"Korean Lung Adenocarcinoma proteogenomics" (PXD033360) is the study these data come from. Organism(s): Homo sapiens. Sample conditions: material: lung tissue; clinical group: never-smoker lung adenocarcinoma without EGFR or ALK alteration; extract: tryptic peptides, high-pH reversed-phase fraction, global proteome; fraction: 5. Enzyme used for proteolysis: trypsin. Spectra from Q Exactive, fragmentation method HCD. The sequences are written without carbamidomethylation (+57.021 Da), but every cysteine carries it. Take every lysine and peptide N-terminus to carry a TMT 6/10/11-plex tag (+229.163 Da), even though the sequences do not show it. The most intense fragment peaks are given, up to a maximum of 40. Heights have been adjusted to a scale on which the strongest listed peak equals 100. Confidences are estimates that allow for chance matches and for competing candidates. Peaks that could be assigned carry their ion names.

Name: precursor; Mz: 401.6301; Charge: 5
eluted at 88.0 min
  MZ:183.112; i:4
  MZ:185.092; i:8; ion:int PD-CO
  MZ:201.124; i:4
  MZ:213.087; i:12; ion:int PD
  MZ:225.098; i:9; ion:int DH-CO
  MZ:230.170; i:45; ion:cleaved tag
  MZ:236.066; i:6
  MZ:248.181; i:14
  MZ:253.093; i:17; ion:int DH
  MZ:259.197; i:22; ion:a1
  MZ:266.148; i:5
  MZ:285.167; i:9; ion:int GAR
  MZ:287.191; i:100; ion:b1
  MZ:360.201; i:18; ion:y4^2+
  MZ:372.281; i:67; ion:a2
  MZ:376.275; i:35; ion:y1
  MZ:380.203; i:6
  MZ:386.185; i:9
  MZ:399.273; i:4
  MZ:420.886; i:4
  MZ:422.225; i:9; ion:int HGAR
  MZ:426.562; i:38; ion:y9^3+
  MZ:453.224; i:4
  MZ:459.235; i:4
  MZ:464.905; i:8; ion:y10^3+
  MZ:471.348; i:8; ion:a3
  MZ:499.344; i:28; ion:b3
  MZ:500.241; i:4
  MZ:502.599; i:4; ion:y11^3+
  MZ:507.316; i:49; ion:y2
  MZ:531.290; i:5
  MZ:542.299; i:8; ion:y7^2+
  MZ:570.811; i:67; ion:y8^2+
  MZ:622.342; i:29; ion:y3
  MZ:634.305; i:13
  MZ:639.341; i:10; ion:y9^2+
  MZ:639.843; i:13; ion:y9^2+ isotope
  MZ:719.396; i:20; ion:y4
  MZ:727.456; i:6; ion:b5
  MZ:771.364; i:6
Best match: GLVLDHGARHPDMK (prob. 99%)
Modifications: only the fixed ones; Formula: C82[13C]8H148N24[15N]2O23S; Calculated monoisotopic mass: 2003.1140 Da; Bond coverage: 10 of 13